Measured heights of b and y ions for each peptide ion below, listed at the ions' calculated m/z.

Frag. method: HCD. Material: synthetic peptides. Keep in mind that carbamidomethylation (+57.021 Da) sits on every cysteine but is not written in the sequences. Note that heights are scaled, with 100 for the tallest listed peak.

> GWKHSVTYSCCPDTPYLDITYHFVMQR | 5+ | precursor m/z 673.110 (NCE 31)
175.119   52 = y1;
244.108   11 = b2;
303.178   9 = y2;
348.185   11 = b6^2+;
398.709   10 = b7^2+;
409.211   28 = y6^2+;
434.218   30 = y3;
480.240   17 = b8^2+;
490.742   6 = y7^2+;
523.756   21 = b9^2+;
533.286   35 = y4;
541.266   39 = y8^2+;
560.570   12 = b14^3+;
561.617   56 = y13^3+;
596.294   10 = b5;
597.808   41 = y9^2+;
603.772   15 = b10^2+;
655.322   79 = y10^2+;
680.355   62 = y5;
683.787   63 = b11^2+;
695.362   25 = b6;
711.864   87 = y11^2+;
789.827   23 = b13^2+;
793.395   56 = y12^2+;
796.410   20 = b7;
817.414   54 = y6;
841.922   100 = y13^2+;
892.445   27 = y14^2+;
959.473   13 = b8;
980.477   24 = y7;
1081.525   36 = y8;
1309.636   20 = y10;
1422.720   8 = y11

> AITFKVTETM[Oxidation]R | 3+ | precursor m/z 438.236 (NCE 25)
175.119   2 = y1;
185.128   13 = b2;
286.176   1 = b3;
322.154   1 = y2;
327.150   1 = y5^2+;
423.202   5 = y3;
440.731   23 = y7^2+;
514.266   10 = y8^2+;
552.245   4 = y4;
564.790   100 = y9^2+;
621.332   3 = y10^2+;
653.292   21 = y5;
752.361   17 = y6;
880.456   7 = y7

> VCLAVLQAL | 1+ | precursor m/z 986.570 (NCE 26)
260.106   14 = b2;
331.198   10 = y3;
373.190   23 = b3;
444.228   100 = b4;
444.282   10 = y4;
543.296   77 = b5;
656.380   63 = b6;
784.439   43 = b7;
855.476   64 = b8

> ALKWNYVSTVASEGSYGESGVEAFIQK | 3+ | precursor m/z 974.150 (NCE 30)
147.113   30 = y1;
185.128   5 = b2;
268.166   5 = y4^2+;
275.171   22 = y2;
313.223   6 = b3;
388.255   38 = y3;
499.303   7 = b4;
535.324   35 = y4;
606.361   41 = y5;
613.346   17 = b5;
735.404   47 = y6;
776.409   31 = b6;
875.477   31 = b7;
891.493   50 = y8;
978.525   73 = y9;
1063.557   10 = b9;
1093.524   19 = b21^2+;
1107.568   29 = y10;
1162.625   28 = b10;
1164.589   100 = y11;
1233.663   7 = b11;
1327.653   22 = y12;
1414.685   8 = y13;
1471.706   17 = y14

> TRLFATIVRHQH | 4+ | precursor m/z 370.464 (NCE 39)
156.077   89 = y1;
186.124   1 = b3^2+;
258.156   100 = b2;
284.135   7 = y2;
289.151   1 = y4^2+;
295.176   1 = b5^2+;
338.686   8 = y5^2+;
371.240   41 = b3;
395.228   7 = y6^2+;
421.194   6 = y3;
445.751   4 = y7^2+;
481.270   1 = y8^2+;
518.309   23 = b4;
577.295   7 = y4;
589.346   7 = b5;
662.386   1 = b11^2+;
676.364   14 = y5;
690.393   1 = b6;
789.448   4 = y6;
890.495   1 = y7

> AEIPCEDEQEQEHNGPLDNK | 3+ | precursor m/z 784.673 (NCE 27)
147.113   2 = y1;
201.087   39 = b2;
261.156   15 = y2;
314.171   6 = b3;
376.183   3 = y3;
447.725   1 = y8^2+;
586.320   3 = y5;
643.341   4 = y6;
757.384   4 = y7;
769.348   3 = y13^2+;
826.861   6 = y14^2+;
891.382   11 = y15^2+;
894.443   4 = y8;
971.398   16 = y16^2+;
1019.924   100 = y17^2+;
1023.485   2 = y9;
1076.466   6 = y18^2+

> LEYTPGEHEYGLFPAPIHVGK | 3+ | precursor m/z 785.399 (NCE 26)
147.113   4 = y1;
204.134   4 = y2;
243.134   63 = b2;
303.203   4 = y3;
325.703   7 = y6^2+;
406.197   13 = b3;
409.748   48 = y8^2+;
440.262   7 = y4;
483.282   14 = y9^2+;
507.245   10 = b4;
604.298   3 = b5;
638.778   5 = b11^2+;
650.398   33 = y6;
695.320   7 = b12^2+;
714.388   3 = y13^2+;
721.436   8 = y7;
768.854   6 = b13^2+;
782.917   4 = y14^2+;
818.488   100 = y8;
875.949   4 = y16^2+;
924.476   84 = y17^2+;
965.557   16 = y9;
974.999   26 = y18^2+;
1056.531   52 = y19^2+;
1121.052   11 = y20^2+;
1135.662   3 = y11;
1219.527   3 = b10;
1276.548   4 = b11;
1298.726   4 = y12;
1389.632   16 = b12;
1427.768   3 = y13;
1536.701   14 = b13

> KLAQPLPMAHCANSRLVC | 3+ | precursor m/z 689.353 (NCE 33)
179.048   100 = y1;
242.186   8 = b2;
278.117   5 = y2;
313.223   5 = b3;
326.213   2 = b6^2+;
374.739   2 = b7^2+;
391.201   4 = y3;
441.282   4 = b4;
544.308   4 = b10^2+;
547.302   3 = y4;
558.755   19 = y9^2+;
594.274   6 = y10^2+;
651.419   6 = b6;
659.794   2 = y11^2+;
708.321   50 = y12^2+;
748.377   7 = y6;
764.863   6 = y13^2+;
813.389   26 = y14^2+;
819.414   17 = y7;
912.937   6 = y16^2+;
950.549   7 = b9;
969.479   7 = y17^2+;
979.445   22 = y8;
1116.504   9 = y9;
1187.541   3 = y10;
1318.581   2 = y11;
1415.634   7 = y12

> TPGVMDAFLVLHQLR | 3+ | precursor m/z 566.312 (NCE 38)
175.119   19 = y1;
199.108   16 = b2;
256.129   20 = b3;
277.164   31 = y4^2+;
288.203   10 = y2;
333.706   11 = y5^2+;
355.198   5 = b4;
383.240   8 = y6^2+;
416.262   32 = y3;
439.782   6 = y7^2+;
486.238   1 = b5;
513.316   4 = y8^2+;
548.835   4 = y9^2+;
553.320   89 = y4;
601.265   4 = b6;
606.348   4 = y10^2+;
666.405   100 = y5;
671.869   6 = y11^2+;
672.302   6 = b7;
749.914   1 = y13^2+;
765.473   78 = y6;
819.371   6 = b8;
878.557   43 = y7;
932.455   1 = b9;
1025.625   23 = y8;
1096.663   12 = y9;
1211.690   16 = y10;
1342.730   7 = y11

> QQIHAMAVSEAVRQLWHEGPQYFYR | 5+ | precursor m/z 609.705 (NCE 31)
175.119   33 = y1;
243.129   10 = y3^2+;
254.137   5 = b4^2+;
257.124   7 = b2;
289.656   5 = b5^2+;
338.182   21 = y2;
370.208   11 = b3;
437.216   25 = y6^2+;
485.251   43 = y3;
507.267   8 = b4;
530.248   7 = y8^2+;
578.305   12 = b5;
598.778   28 = y9^2+;
633.319   7 = b12^2+;
648.314   52 = y4;
650.664   17 = y15^3+;
691.817   10 = y10^2+;
693.678   16 = y16^3+;
709.345   6 = b6;
722.689   98 = y17^3+;
755.711   50 = y18^3+;
775.399   8 = b14^2+;
776.373   18 = y5;
779.391   59 = y19^3+;
780.382   41 = b7;
823.071   17 = y20^3+;
846.750   10 = y21^3+;
873.425   34 = y6;
890.439   7 = y13^2+;
930.447   100 = y7;
975.492   12 = y15^2+;
1059.489   40 = y8;
1083.529   21 = y17^2+;
1133.064   7 = y18^2+;
1196.548   10 = y9

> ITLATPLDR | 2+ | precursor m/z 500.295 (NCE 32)
175.119   21 = y1;
215.139   41 = b2;
250.645   4 = y4^2+;
290.146   2 = y2;
301.169   5 = y5^2+;
328.223   3 = b3;
399.260   2 = b4;
403.230   2 = y3;
500.283   58 = y4;
601.330   45 = y5;
672.367   82 = y6;
785.452   100 = y7;
886.499   37 = y8